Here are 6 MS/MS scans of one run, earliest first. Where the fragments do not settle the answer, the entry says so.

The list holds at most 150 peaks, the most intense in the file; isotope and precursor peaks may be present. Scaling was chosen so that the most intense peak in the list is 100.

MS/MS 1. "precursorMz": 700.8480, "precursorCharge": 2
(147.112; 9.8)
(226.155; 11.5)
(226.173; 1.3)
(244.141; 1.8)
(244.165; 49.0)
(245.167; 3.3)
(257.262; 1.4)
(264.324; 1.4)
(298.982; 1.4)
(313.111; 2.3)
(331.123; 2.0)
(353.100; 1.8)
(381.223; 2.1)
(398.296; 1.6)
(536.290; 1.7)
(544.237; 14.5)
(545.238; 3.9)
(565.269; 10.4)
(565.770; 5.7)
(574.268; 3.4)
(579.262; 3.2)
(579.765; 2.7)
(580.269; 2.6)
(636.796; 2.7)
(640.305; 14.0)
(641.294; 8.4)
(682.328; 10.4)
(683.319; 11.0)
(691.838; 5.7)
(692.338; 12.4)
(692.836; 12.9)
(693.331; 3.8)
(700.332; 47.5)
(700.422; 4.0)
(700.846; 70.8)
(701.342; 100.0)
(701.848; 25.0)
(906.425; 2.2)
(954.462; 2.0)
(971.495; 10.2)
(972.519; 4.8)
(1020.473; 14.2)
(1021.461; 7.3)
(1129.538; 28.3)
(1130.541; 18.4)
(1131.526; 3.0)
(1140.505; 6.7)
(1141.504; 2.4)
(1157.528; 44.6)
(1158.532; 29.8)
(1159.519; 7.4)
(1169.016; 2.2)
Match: unknown

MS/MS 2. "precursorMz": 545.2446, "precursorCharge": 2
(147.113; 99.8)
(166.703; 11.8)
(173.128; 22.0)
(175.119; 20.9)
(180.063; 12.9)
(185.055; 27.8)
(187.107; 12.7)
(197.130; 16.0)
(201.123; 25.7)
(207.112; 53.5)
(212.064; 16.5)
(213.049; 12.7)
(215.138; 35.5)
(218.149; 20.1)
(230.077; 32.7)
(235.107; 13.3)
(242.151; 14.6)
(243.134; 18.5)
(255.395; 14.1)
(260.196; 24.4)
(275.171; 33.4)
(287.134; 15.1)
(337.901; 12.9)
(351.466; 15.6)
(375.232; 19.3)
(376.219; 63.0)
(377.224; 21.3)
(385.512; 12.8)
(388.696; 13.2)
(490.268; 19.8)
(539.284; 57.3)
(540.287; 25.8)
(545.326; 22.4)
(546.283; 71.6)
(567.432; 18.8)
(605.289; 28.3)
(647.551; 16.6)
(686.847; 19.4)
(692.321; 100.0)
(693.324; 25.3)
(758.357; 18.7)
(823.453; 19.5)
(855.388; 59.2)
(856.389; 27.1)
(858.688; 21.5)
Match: AYYSN(+0.98)DISR - very high
Chemical formula: C47H68N12O18
Cleavages seen: 6 of 8
From protein: Schlafen group 3-like DNA/RNA helicase domain-containing protein (Bd2676, Q6MJU2)
Protein's organism: Bdellovibrio bacteriovorus
Stretches of unproven order: A1-Y2, I7-S8
Fragment annotation:
mz,ion
692.321,y(6)
855.388,y(7)
207.112,a(2)
605.289,y(5)
856.389,y(7) M+1
693.324,y(6) M+1
175.119,y(1)
490.268,y(4)
375.232,y(3)
235.107,b(2)

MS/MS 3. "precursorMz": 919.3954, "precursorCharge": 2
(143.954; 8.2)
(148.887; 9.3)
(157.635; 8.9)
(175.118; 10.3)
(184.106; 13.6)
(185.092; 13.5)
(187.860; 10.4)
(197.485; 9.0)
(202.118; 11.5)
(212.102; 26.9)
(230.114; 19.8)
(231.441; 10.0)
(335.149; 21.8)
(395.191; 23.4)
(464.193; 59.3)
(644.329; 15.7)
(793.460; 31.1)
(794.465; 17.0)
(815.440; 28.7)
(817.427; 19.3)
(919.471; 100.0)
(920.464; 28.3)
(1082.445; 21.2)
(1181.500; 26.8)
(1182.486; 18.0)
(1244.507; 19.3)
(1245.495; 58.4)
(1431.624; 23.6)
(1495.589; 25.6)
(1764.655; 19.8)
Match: QTLSYYDQM(+15.99)LN(+0.98)EC(+57.02)R - high
Chemical formula: C76H116N20O29S2
Cleavages seen: 7 of 13
From protein: Iron-containing redox enzyme family protein (Bd2464, Q6MKD5)
Protein's organism: Bdellovibrio bacteriovorus
Stretches of unproven order: Q1-T2, S4-Y5, D7-N11
Fragment annotation:
mz,ion
464.193,y(3)
1245.495,y(9)
212.102,b(2)-H2O
1495.589,y(11)
335.149,y(2)
1082.445,y(8)
230.114,b(2)
202.118,a(2)
175.118,y(1)

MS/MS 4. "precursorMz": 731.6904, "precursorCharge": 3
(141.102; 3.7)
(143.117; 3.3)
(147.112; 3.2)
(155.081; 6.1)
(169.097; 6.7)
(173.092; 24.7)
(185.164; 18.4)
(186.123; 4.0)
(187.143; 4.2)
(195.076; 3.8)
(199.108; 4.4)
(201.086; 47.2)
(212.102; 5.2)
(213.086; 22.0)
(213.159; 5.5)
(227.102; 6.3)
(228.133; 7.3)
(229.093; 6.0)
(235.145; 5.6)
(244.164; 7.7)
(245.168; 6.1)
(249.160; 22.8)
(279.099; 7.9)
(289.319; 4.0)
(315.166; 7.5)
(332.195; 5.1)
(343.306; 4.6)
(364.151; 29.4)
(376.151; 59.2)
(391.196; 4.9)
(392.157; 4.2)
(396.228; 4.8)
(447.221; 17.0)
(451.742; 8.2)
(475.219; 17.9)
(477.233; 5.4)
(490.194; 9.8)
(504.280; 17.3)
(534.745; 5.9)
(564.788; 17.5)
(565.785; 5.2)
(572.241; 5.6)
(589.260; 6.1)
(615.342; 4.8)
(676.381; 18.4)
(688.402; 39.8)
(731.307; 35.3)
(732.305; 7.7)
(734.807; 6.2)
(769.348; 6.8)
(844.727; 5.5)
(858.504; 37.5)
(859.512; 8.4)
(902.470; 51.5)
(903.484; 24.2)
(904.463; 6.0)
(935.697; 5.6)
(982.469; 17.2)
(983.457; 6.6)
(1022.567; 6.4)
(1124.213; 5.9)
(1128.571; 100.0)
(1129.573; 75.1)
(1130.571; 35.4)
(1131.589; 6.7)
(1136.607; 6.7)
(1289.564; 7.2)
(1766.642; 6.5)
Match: AEYINPDYVPEPEK(+57.02)MNVK - very low
Fragment annotation:
mz,ion
1128.571,y(9)
1129.573,y(9) M+1
376.151,internal-PDY
902.470,y(7)
201.086,b(2)
1130.571,y(9) M+2
364.151,b(3)
173.092,a(2)
676.381,y(5)
475.219,internal-PDYV
564.788,y(9)++
490.194,internal-NPDY
451.742,y(7)++
769.348,internal-PEPEK(+57.02)M
477.233,b(4)
391.196,internal-YIN
147.112,y(1)

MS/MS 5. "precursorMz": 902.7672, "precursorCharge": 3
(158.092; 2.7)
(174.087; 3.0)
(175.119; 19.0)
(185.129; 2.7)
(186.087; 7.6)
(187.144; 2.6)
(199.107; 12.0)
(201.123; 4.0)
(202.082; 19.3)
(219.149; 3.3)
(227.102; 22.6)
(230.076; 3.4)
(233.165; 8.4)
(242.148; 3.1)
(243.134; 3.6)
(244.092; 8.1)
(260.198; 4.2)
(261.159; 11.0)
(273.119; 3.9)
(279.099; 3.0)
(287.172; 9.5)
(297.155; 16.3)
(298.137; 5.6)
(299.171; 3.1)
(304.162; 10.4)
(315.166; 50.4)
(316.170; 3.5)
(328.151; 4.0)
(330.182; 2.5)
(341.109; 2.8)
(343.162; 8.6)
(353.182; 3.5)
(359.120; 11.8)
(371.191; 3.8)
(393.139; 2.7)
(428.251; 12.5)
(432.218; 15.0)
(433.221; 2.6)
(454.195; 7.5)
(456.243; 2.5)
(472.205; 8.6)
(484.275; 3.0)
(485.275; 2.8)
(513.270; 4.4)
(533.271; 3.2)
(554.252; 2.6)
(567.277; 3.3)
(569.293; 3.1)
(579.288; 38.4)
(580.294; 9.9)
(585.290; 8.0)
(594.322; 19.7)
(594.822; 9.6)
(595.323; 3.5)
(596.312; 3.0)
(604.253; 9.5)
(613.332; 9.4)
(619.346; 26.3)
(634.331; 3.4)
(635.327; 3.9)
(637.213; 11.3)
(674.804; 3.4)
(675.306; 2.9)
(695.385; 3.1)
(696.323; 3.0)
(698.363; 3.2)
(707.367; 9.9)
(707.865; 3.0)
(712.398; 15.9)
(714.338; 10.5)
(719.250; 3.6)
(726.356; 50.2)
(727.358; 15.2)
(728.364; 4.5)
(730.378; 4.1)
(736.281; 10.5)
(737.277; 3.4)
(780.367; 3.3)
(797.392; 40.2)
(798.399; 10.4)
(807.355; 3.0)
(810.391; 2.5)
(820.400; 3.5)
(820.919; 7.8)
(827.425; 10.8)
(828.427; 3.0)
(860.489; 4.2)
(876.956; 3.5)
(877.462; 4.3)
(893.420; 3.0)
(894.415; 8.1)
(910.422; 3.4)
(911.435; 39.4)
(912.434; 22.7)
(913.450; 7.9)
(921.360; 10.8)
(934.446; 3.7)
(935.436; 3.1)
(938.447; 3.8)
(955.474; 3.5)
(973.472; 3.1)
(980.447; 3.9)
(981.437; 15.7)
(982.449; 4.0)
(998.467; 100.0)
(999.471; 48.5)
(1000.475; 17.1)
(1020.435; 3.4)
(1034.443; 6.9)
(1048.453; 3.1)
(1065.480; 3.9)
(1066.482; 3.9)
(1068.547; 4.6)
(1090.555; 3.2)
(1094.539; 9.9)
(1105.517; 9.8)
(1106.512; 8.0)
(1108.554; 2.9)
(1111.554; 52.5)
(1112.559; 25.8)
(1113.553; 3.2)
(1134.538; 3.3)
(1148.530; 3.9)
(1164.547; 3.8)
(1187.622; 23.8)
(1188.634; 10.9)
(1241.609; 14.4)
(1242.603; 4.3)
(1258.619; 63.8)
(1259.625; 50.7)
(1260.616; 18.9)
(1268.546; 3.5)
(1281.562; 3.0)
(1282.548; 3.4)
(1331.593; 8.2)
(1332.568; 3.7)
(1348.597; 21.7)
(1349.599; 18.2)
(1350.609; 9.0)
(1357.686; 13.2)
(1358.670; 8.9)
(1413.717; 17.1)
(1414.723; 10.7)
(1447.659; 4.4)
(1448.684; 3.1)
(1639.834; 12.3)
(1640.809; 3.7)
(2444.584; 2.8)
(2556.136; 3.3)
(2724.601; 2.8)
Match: NSLLGQVDYDNEVFLSNAFFQER as its M+1 isotope - very high
Chemical formula: C121H177N31O40
Cleavages seen: 18 of 22
From protein: Putative extracellular serine protease (Bd0376, Q6MQT4)
Protein's organism: Bdellovibrio bacteriovorus
Stretches of unproven order: N1-S2, G5-Q6, Y9-D10, N11-E12
Fragment annotation:
mz,ion
998.467,y(8)
1258.619,y(10)
1111.554,y(9)
1259.625,y(10) M+1
315.166,b(3)
726.356,y(5)
999.471,y(8) M+1
797.392,y(6)
911.435,y(7)
579.288,y(4)
1112.559,y(9) M+1
912.434,y(7) M+1
1348.597,b(12)
202.082,b(2)
175.119,y(1)
1349.599,b(12) M+1
1000.475,y(8) M+2
297.155,b(3)-H2O
712.398,b(7)
981.437,y(8)-NH3
727.358,y(5) M+1
432.218,y(3)
1357.686,y(11)
428.251,b(4)
359.120,internal-DNE
261.159,internal-FL
827.425,b(8)
798.399,y(6) M+1
304.162,y(2)
580.294,y(4) M+1
1105.517,b(10)
287.172,a(3)
613.332,b(6)
1350.609,b(12) M+2
343.162,internal-QVD
233.165,internal-FL-CO
244.092,internal-NE
894.415,y(7)-NH3
1106.512,b(10) M+1
186.087,internal-GQ
298.137,b(3)-NH3
728.364,y(5) M+2
1447.659,b(13)
982.449,y(8)-NH3 M+1
201.123,internal-SL
273.119,internal-SNA
316.170,b(3) M+1
230.076,internal-DN
780.367,y(6)-NH3
1113.553,y(9) M+2
299.171,internal-LGQ
828.427,b(8) M+1
279.099,internal-DY
174.087,a(2)
893.420,y(7)-H2O
341.109,internal-DNE-H2O
158.092,y(1)-NH3
393.139,internal-YDN
433.221,y(3) M+1
810.391,b(8)-NH3

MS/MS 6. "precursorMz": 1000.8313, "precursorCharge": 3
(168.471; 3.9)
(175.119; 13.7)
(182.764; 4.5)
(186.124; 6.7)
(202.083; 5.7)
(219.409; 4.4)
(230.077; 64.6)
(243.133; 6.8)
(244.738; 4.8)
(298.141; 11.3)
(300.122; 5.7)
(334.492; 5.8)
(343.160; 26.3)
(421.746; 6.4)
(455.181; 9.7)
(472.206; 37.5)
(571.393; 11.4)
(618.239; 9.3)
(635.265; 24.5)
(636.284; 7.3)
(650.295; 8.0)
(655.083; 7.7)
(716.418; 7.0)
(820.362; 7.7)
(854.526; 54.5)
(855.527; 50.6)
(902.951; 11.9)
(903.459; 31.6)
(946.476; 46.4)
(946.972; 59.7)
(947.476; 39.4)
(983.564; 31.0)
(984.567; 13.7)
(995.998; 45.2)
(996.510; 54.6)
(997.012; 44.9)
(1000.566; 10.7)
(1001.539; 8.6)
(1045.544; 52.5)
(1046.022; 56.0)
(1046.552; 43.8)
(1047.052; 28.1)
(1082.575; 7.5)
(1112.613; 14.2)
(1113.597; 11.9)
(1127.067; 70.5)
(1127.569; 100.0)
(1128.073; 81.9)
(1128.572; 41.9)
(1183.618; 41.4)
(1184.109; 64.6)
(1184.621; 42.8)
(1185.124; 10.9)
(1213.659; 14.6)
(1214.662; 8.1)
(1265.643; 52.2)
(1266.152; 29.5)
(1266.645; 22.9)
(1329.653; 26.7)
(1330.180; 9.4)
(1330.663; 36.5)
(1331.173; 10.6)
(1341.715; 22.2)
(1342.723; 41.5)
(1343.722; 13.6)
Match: no reliable match

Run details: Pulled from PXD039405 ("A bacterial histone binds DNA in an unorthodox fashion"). Sample conditions: organism: Bdellovibrio bacteriovorus; material: cells; extract: whole cell extract; method: Q Exactive, HCD, 120 min gradient. Proteins were subjected to digestion with trypsin. Ion dissociation was performed by HCD.